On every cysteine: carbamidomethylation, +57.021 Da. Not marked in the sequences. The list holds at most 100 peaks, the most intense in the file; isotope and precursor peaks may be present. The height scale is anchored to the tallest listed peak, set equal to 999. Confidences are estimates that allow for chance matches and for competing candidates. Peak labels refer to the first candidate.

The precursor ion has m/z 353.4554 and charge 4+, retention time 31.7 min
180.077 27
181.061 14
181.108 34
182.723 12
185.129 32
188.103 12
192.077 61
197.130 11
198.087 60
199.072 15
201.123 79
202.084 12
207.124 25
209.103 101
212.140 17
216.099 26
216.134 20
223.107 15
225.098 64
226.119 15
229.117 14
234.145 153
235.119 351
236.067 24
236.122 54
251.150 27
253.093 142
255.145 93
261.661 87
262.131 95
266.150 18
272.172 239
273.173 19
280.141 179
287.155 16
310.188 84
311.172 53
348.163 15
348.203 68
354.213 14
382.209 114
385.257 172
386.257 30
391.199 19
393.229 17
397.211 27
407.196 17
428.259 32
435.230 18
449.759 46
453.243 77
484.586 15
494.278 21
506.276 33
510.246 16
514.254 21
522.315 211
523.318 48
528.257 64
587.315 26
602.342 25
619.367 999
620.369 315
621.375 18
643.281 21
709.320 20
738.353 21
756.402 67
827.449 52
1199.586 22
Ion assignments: y2 (272.172); y3 (385.257); y4 (522.315); y4^2 (261.661); y5 (619.367); y5^2 (310.188); y8^2 (449.759); b2 (185.129); y2-NH3 (255.145); y5-NH3 (602.342); b4-H2O (382.209); int. AH-CO (181.108); int. QS-CO (188.103); int. QS-H2O (198.087); int. SL (201.123); int. HP-CO (207.124); int. AH (209.103); int. QS (216.099); int. HP (235.119); int. HL (251.150); int. AAH (280.141); int. PHL (348.203); int. HP 13C (236.122); y2 13C (273.173); y3 13C (386.257); y4 13C (523.318); y5 13C (620.369); y5 13C2 (621.375)
Sequences that fit:
  AIQSLAAHPHLPR, 99%
Modifications: none
Theoretical neutral mass: 1409.7892 Da
Source protein: Cilia- and flagella-associated protein 251 (LMXM_25_1600, E9AXP0)
Protein's organism: Leishmania mexicana
Observed mass: 1409.792 Da
Stretches of unproven order: A1-I2, Q3-L5, A6-H8, P12-R13

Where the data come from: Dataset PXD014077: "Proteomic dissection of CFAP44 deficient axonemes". Taxonomy: Leishmania mexicana MHOM/GT/2001/U1103. The peptides come from proteins digested with trypsin. Peptides were fragmented with HCD and the spectra were recorded on Q Exactive.